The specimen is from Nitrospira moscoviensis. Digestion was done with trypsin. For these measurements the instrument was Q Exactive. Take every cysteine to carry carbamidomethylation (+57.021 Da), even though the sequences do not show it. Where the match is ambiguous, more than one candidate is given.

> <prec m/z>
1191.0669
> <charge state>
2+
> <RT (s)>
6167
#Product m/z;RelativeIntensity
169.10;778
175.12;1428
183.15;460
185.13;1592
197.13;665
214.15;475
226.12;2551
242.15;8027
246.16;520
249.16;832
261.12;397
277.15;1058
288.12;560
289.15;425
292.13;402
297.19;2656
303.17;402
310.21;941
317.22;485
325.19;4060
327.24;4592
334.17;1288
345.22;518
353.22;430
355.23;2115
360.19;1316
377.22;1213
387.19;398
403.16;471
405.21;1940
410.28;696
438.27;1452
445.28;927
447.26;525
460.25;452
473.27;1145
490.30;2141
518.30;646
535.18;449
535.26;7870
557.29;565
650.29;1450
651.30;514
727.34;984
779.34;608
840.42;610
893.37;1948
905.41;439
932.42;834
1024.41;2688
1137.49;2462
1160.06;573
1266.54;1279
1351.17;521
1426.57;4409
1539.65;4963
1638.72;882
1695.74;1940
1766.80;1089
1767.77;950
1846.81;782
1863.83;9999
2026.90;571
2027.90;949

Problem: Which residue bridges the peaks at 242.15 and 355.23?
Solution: The spacing comes out at 113.08. That corresponds to leucine or isoleucine (L/I), residue mass 113.08.

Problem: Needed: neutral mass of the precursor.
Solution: A neutral mass of 2380.119 Da follows from (m/z − 1.00728) × 2.

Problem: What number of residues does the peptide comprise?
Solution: 22 residues in total.

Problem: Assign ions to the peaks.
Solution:
175.12  y1 +R
246.16  y2 +A
535.26  y5 +GTM
650.29  y6 +D
779.34  y7 +E
893.37  y8 +N
1024.41  y9 +M
1137.49  y10 +I
1266.54  y11 +E
1426.57  y12 +C
1539.65  y13 +I
1638.72  y14 +V
1695.74  y15 +G
1863.83  y17 +PA
932.42  y17^2
2026.90  y18 +Y
185.13  b2 +LA
242.15  b3 +G
355.23  b4 +L
518.30  b5 +Y
1846.81  y17-NH3
214.15  a3
327.24  a4
490.30  a5
169.10  PA internal
226.12  PAG internal
249.16  LY-CO internal
261.12  YP internal
277.15  LY internal
325.19  PAGV internal
334.17  GLY internal
403.16  ICE internal
405.21  AGLY internal
438.27  PAGVI internal
2027.90  y18 M+1

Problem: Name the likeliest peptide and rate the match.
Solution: LAGLYPAGVICEIMNEDGTMAR (99%)

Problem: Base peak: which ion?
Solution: At m/z 1863.83: y17, corresponding to the last 17 residues (PAGVICEIMNEDGTMAR), charge 1+.